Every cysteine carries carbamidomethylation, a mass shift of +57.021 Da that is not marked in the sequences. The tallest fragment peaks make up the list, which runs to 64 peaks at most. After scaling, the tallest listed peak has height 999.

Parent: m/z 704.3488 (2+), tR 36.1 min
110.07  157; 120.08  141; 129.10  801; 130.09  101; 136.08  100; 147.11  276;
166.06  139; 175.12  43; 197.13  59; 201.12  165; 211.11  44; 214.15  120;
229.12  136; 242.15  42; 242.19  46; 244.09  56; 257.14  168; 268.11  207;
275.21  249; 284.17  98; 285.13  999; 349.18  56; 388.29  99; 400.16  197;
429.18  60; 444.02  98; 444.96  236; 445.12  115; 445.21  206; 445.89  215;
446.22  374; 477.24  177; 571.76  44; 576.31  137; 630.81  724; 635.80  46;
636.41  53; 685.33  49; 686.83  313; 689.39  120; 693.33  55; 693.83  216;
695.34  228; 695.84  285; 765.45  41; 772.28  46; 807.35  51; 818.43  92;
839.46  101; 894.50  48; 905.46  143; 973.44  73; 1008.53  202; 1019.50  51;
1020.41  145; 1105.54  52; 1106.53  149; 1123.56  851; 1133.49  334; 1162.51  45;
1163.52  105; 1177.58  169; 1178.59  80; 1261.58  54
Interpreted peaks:
ion	m/z
y1+ +K	147.11
y2+ +K	275.21
y3+ +L	388.29
y5+ +TF	636.41
y6+ +E	765.45
y7+ +E	894.50
y8+ +N	1008.53
y9+ +D	1123.56
y10++ +H	630.81
b2+ +FH	285.13
b3+ +D	400.16
b6+ +NEE	772.28
b8+ +TF	1020.41
b9+ +L	1133.49
b10+ +K	1261.58
y1-H2O+	129.10
y1-NH3+	130.09
y9-H2O+	1105.54
y9-NH3+	1106.53
a2+	257.14
parent-H2O++	695.34
parent-NH3++	695.84
int(LK)	242.19
int(NE)	244.09
imm. H	110.07
imm. F	120.08
Leading candidate: FHDNEETFLKK
Confidence: 99%
Modifications: none | Elemental formula: C64H94N16O20 | Calculated mass: 1406.6830 Da | Error: +0.0 ppm | Cleavages seen: 9 of 10 | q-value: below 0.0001 | Source protein: Albumin (ALB, P02768) | Residues: 151-161 | Species: Homo sapiens | Observed mass: 1406.683 Da | Peptide ends: one end was not made by the enzyme | Residues the ladder does not order: T7-F8

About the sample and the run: This one is from Homo sapiens. Experimental condition: material: tracheal aspirate; clinical group: intubated premature infant with lung injury. Enzyme: trypsin. Acquired on Q Exactive with HCD.